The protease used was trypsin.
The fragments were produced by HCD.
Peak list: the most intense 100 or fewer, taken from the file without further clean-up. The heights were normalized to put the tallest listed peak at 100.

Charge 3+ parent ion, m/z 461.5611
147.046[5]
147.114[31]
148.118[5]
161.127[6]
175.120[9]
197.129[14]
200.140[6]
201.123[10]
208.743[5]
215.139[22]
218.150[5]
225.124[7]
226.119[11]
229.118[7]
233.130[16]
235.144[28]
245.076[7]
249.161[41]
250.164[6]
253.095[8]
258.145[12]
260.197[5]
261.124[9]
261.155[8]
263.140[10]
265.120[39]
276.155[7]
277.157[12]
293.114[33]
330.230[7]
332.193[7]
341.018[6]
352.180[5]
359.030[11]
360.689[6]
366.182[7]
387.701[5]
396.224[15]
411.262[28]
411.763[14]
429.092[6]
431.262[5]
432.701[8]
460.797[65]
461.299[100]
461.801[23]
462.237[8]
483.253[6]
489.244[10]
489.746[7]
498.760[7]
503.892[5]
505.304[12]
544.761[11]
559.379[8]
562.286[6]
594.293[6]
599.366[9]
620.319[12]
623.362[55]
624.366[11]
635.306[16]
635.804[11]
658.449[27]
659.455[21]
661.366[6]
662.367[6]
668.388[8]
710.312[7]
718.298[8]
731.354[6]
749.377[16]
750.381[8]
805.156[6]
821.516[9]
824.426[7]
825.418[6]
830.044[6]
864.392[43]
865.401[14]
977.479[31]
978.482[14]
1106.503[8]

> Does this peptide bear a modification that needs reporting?
The answer is no.

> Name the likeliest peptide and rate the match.
IYELDEDTKEK
How sure: 99%
Alternatives: none close

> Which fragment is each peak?
147.114 y1 | 276.155 y2 | 505.304 y4 | 620.319 y5 | 749.377 y6 | 864.392 y7 | 432.701 y7++ | 977.479 y8 | 489.244 y8++ | 1106.503 y9 | 635.306 y10++ | 277.157 b2 | 258.145 y2-H2O | 731.354 y6-H2O | 366.182 y6-H2O++ | 544.761 y9-H2O++ | 249.161 a2 | 148.118 y1 iso1 | 250.164 a2 iso1 | 489.746 y8++ iso1 | 635.804 y10++ iso1 | 750.381 y6 iso1 | 865.401 y7 iso1 | 978.482 y8 iso1

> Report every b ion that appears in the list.
b2.